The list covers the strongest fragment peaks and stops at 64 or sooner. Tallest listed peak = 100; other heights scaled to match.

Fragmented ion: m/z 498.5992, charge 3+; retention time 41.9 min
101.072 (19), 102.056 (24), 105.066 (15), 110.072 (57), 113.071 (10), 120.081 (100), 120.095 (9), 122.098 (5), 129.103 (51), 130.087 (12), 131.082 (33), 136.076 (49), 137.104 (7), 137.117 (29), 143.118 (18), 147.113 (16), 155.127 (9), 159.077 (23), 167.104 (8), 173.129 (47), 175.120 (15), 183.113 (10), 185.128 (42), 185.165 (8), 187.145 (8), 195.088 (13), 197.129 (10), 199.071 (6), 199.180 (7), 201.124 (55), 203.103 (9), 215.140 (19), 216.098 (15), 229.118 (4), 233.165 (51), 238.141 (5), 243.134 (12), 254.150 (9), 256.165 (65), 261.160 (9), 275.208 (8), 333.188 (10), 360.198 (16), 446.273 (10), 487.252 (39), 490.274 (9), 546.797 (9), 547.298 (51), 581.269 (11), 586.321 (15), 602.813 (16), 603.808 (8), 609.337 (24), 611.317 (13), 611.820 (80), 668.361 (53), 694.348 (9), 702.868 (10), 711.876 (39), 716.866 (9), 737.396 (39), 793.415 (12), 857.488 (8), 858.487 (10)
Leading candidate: ASLENSLR[Label:13C(6)15N(4)]EVEAR[Label:13C(6)15N(4)]
Confidence in the match: 99%
Modified residues: a heavy SILAC label on R8 and a heavy SILAC label on R13
Formula: C48[13C]12H104N12[15N]8O23
Precursor mass error: +0.6 ppm
Explained intensity: 32%
Backbone bonds with an ion: 7 of 12
From protein: Keratin, type I cytoskeletal 18 (KRT18, P05783)
Residues: 318-330
Precursor neutral mass: 1492.776 Da
Residues the ladder does not order: S6-E11
Annotation:
101.072 19 n/a
102.056 24 immonium E
105.066 15 n/a
110.072 57 n/a
113.071 10 n/a
120.081 100 n/a
120.095 9 n/a
122.098 5 n/a
129.103 51 n/a
130.087 12 n/a
131.082 33 a2
136.076 49 n/a
137.104 7 n/a
137.117 29 n/a
143.118 18 n/a
147.113 16 n/a
155.127 9 n/a
159.077 23 b2
167.104 8 n/a
173.129 47 n/a
175.120 15 n/a
183.113 10 n/a
185.128 42 y1
185.165 8 n/a
187.145 8 n/a
195.088 13 n/a
197.129 10 n/a
199.071 6 n/a
199.180 7 n/a
201.124 55 n/a
203.103 9 n/a
215.140 19 n/a
216.098 15 n/a
229.118 4 n/a
233.165 51 n/a
238.141 5 n/a
243.134 12 n/a
254.150 9 b3-18
256.165 65 y2
261.160 9 n/a
275.208 8 n/a
333.188 10 n/a
360.198 16 n/a
446.273 10 n/a
487.252 39 n/a
490.274 9 y8^2
546.797 9 n/a
547.298 51 y9^2
581.269 11 n/a
586.321 15 n/a
602.813 16 y10-18^2
603.808 8 n/a
609.337 24 n/a
611.317 13 n/a
611.820 80 y10^2
668.361 53 y11^2
694.348 9 n/a
702.868 10 y12-18^2
711.876 39 y12^2
716.866 9 n/a
737.396 39 n/a
793.415 12 n/a
857.488 8 n/a
858.487 10 n/a

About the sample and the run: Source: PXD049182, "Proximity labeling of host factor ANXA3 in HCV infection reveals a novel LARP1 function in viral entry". The sample: organism: Homo sapiens; hepatitis C virus; strain: Huh7.5; material: cell lysate streptavidin pull-down; extract: biotinylated proteins, streptavidin enrichment, in-gel trypsin digest. Protease used: trypsin. MS instrument: Q Exactive | fragmentation: HCD.